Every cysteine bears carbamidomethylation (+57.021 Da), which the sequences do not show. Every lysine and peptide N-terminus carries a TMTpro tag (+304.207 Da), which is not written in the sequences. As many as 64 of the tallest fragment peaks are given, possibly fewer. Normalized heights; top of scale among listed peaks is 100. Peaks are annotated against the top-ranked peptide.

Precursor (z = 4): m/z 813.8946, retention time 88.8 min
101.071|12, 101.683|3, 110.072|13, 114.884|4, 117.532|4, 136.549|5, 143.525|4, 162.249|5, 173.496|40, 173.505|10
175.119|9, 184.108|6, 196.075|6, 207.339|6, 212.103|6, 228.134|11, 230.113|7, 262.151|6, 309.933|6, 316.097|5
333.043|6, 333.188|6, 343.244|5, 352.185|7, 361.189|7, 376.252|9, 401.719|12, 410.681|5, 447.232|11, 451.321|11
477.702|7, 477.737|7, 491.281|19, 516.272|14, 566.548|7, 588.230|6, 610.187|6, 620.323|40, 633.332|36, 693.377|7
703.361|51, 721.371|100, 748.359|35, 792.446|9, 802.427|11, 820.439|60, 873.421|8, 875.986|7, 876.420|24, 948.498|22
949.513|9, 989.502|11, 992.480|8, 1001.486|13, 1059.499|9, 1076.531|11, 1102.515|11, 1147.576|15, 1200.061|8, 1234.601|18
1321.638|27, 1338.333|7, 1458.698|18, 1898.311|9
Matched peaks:
y1 +R	175.119
y2 +S	262.151
y3 +A	333.188
y4 +N	447.232
y6 +SV	633.332
y7 +D	748.359
y8 +Q	876.420
y9 +L	989.502
y10 +S	1076.531
y11 +A	1147.576
y12 +S	1234.601
y13 +S	1321.638
y14 +H	1458.698
y20 2+	1001.486
y22 2+ +SD	1102.515
b1 +A	376.252
b2 +D	491.281
b3 +E	620.323
b4 +T	721.371
b5 +V	820.439
b6 +Q	948.498
y10-NH3	1059.499
y20-H2O 2+	992.480
b4-H2O	703.361
b5-H2O	802.427
a4	693.377
a5	792.446
internal QT-H2O	212.103
internal VQ	228.134
internal QT	230.113
imm Q	101.071
imm H	110.072
Proposed sequence: ADETVQTSDGSISAQHSSASLQDSVNASR
Conf.: confident
Molecular formula: C124[13C]7H215N39[15N]2O55
Precursor error: +0.9 ppm
Explained intensity: 72%
Species: Mus musculus
Order not fixed by the main ion series: S8-D9, G10-Q15, S24-V25

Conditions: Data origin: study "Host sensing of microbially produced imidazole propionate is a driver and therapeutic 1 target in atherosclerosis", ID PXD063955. organism=Mus musculus. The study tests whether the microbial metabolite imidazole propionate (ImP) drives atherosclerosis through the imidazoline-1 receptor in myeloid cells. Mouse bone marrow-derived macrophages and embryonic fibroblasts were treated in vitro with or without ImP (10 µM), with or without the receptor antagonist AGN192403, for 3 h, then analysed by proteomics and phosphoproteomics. Peptides were generated by digestion with trypsin. Acquisition details: instrument Orbitrap Fusion, fragmentation HCD.